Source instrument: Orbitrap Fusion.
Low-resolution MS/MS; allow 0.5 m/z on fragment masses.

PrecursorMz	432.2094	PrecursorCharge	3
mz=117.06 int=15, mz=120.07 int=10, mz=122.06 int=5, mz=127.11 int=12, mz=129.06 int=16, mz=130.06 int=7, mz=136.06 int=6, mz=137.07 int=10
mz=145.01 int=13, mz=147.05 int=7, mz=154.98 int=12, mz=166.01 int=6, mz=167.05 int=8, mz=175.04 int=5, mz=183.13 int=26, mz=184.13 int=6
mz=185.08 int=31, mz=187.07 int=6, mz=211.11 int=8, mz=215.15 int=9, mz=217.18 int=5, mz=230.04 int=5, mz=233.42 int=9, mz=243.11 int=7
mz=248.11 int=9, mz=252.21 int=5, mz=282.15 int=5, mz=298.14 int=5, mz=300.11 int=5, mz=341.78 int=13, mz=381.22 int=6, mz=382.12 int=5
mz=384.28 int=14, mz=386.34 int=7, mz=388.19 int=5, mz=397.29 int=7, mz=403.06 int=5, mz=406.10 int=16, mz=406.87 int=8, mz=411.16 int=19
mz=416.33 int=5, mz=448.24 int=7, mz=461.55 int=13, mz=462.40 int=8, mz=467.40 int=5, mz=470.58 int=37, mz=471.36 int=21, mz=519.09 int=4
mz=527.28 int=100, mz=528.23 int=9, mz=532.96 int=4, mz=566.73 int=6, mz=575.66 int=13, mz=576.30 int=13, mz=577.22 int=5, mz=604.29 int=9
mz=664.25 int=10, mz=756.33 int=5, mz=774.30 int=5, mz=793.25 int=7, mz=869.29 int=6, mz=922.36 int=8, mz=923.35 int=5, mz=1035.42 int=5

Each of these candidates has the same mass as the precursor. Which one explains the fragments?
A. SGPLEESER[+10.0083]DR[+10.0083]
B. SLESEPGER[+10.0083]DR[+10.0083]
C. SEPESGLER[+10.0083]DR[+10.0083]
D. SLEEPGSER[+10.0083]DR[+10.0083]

Choose A, SGPLEESER[+10.0083]DR[+10.0083]. Matching the b and y ions to the spectrum gives 11 for A, 5 for B, 6 for C and 6 for D.

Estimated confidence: 0.99
Explained peaks:
mz,ion
185.08,y1
300.11,y2
470.58,y7^2
527.28,y8^2
575.66,y9^2
384.28,y9^3
604.29,y10^2
145.01,b2
167.05,y1-18
282.15,y2-18
448.24,y3-18
127.11,b2-18
117.06,a2
341.78,y5^2 or b7-18^2
406.10,y6^2 or b8-18^2